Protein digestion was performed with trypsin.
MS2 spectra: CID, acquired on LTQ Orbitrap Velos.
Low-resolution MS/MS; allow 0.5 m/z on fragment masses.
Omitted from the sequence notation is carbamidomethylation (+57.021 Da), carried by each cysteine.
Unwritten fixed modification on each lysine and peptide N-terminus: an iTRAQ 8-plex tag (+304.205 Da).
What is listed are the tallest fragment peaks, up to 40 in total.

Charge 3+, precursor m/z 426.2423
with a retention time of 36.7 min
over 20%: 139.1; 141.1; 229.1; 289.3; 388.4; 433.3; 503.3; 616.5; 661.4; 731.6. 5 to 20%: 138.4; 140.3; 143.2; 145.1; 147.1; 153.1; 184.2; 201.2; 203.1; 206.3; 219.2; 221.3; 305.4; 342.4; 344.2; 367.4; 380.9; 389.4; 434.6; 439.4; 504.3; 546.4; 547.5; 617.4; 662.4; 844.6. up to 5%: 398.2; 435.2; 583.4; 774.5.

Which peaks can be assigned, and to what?
- y2, 289.3
- y2(2+), 145.1
- y3, 388.4
- y4, 503.3
- y5, 616.5
- y6, 731.6
- y7, 844.6
- b1, 433.3
- b2, 546.4
- b3, 661.4
- b4, 774.5
- y3+i, 389.4
- y4+i, 504.3
- b2+i, 547.5
- y5+i, 617.4
- b3+i, 662.4

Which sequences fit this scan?
QIDLDVNR
Posterior probability: 0.99

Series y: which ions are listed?
y2, y3, y4, y5, y6 and y7.